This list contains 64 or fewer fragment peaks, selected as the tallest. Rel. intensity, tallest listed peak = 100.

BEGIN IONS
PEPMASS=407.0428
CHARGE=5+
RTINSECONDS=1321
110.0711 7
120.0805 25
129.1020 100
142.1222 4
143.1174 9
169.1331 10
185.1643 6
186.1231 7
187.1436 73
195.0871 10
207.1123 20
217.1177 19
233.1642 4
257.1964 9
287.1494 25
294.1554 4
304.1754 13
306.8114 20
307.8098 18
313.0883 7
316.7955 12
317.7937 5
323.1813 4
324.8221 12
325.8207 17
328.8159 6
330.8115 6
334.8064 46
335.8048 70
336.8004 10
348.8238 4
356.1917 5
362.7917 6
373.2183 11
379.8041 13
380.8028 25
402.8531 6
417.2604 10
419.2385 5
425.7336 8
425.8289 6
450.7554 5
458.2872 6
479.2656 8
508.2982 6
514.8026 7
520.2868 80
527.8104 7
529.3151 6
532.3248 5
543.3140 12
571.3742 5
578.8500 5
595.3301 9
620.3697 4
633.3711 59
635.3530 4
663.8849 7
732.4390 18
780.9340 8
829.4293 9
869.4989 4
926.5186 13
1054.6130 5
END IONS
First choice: TIKKSFSGKKGHVLFRPT
Certainty: 99%
PTMs: none
Backbone bonds with an ion: 11 of 17
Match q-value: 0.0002
Source protein: Inter-alpha-trypsin inhibitor heavy chain H1 (ITIH1, P19827)
Species: Homo sapiens
Stretches of unproven order: T1-K4, S5-F6, G8-K9, P17-T18
Peak labels:
imm. H 110.07
imm. F 120.08
a2 187.14
y2 217.12
internal-GHV 294.16
internal-KGH 323.18
y3-NH3 356.19
y3 373.22
internal-LFR 417.26
y4 520.29
y9^2+ 527.81
y11^2+ 620.37
y5 633.37
y12^2+ 663.88
y6 732.44
y14^2+ 780.93
y7 869.50
y8 926.52
y9 1054.61

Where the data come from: The sample was prepared from Homo sapiens. Experimental condition: material: tumor tissue; clinical group: clear cell renal cell carcinoma; extract: HLA class II peptides (Tü39 and L243 immunoprecipitation). No protease was added before measurement. Peptides were fragmented with HCD and the spectra were recorded on LTQ Orbitrap.